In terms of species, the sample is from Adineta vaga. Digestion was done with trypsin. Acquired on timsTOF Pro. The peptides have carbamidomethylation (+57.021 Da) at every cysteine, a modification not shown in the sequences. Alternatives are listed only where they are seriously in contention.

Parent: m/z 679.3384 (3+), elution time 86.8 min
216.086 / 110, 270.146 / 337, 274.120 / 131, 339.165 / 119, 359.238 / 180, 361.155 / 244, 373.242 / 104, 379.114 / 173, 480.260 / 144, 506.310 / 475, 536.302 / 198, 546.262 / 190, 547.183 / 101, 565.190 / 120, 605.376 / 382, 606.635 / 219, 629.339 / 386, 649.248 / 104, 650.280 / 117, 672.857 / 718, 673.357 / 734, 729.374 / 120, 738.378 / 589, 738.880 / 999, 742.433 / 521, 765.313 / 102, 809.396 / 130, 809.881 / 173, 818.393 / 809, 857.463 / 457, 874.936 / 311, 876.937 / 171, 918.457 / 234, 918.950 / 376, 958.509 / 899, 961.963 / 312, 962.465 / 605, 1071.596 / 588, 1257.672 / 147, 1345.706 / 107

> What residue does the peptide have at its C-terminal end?
R = arginine.

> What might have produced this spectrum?
LSSLCMSWLTDHVFAIR 0.99

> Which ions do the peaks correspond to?
b(3)-H2O+: 270.15
internal LC: 274.12
y(3)+: 359.24
internal SLC: 361.16
internal CMS: 379.11
y(4)+: 506.31
y(9)++: 536.30
internal CMSW: 565.19
y(5)+: 605.38
y(10)++: 629.34
y(11)++: 672.86
y(11)++ iso1: 673.36
y(12)-H2O++: 729.37
y(12)++: 738.38
y(12)++ iso1: 738.88
y(6)+: 742.43
y(13)-H2O++: 809.40
y(13)-NH3++: 809.88
y(13)++: 818.39
y(7)+: 857.46
y(14)++: 874.94
y(15)++: 918.46
y(15)++ iso1: 918.95
y(8)+: 958.51
y(16)++: 961.96
y(16)++ iso1: 962.47
y(9)+: 1071.60
y(10)+: 1257.67

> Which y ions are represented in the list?
y3, y4, y5, y6, y7, y8, y9, y10, y11, y12, y13, y14, y15 and y16.